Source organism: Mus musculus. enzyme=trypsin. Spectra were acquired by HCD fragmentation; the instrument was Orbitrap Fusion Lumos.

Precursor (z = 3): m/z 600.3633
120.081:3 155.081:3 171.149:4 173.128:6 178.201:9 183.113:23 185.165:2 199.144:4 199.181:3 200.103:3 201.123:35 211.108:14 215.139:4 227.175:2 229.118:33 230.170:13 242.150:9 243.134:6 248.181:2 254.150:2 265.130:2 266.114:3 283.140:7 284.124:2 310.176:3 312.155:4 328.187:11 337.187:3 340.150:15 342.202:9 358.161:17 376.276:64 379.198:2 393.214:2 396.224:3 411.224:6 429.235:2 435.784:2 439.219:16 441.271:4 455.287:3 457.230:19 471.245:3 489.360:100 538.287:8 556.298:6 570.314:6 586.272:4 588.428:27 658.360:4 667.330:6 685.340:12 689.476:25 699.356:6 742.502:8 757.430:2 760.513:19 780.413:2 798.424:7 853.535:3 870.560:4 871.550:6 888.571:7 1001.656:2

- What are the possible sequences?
    EVEVVEIIQATVIK[+229.1629] (confidence 99%)

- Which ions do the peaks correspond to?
  - 376.276: y1
- 489.360: y2
- 588.428: y3
- 689.476: y4
- 760.513: y5
- 888.571: y6
- 1001.656: y7
- 229.118: b2
- 358.161: b3
- 457.230: b4
- 556.298: b5
- 685.340: b6
- 798.424: b7
- 742.502: y5-H2O
- 870.560: y6-H2O
- 871.550: y6-NH3
- 435.784: y6-H2O++
- 211.108: b2-H2O
- 340.150: b3-H2O
- 439.219: b4-H2O
- 538.287: b5-H2O
- 667.330: b6-H2O
- 780.413: b7-H2O
- 201.123: a2
- 429.235: a4
- 171.149: int(VV-CO)
- 199.144: int(VV)
- 199.181: int(II-CO)
- 200.103: int(QA)
- 215.139: int(EI-CO)
- 227.175: int(II)
- 242.150: int(IQ)
- 243.134: int(EI)
- 310.176: int(VEV-H2O)
- 328.187: int(VEV)
- 342.202: int(VEI)
- 441.271: int(VVEI)
- 455.287: int(VEII)
- 230.170: cleaved tag

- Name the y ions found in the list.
  y1, y2, y3, y4, y5, y6 and y7.

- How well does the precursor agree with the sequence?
  Error in ppm: +1.5 (calculated m/z 600.3624).